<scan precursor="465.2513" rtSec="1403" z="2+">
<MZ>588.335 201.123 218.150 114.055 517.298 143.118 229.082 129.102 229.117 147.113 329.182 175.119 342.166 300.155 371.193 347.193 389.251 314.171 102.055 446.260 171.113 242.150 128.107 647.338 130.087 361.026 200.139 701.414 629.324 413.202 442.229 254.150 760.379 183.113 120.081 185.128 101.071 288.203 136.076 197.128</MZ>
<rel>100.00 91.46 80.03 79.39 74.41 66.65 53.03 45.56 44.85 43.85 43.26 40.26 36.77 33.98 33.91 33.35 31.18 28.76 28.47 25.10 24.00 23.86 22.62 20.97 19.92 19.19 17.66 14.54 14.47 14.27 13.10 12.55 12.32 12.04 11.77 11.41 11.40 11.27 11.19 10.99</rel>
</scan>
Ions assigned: {"y6": 588.335, "y2-NH3": 201.123, "y2": 218.150, "b1": 114.055, "y5": 517.298, "int(AV-CO)": 143.118, "b2": 229.082, "y1-H2O": 129.102, "int(DL)": 229.117, "y1": 147.113, "y3-H2O": 329.182, "b3": 342.166, "int(DLA)": 300.155, "int(DLAA)": 371.193, "y3": 347.193, "a3": 314.171, "immonium E": 102.055, "y4": 446.260, "int(AV)": 171.113, "int(AAV)": 242.150, "y1-NH3": 130.087, "y2-H2O": 200.139, "y7": 701.414, "b4": 413.202, "int(LA)": 185.128}
Ranked matches:
1. (ac)-ADLAAVEAK (near certain)
Modified residues: acetylation on the N-terminus; Molecular formula: C40H68N10O15; Calculated mass: 928.4866 Da; Intensity explained: 81%; Protein match: Cytoplasmic dynein 1 heavy chain 1 (DYNC1H1, Q14204); Residues: 3463-3471; Neutral mass: 928.488 Da

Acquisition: Source species: Homo sapiens. For digestion, trypsin was used. The experiment used HCD for fragmentation.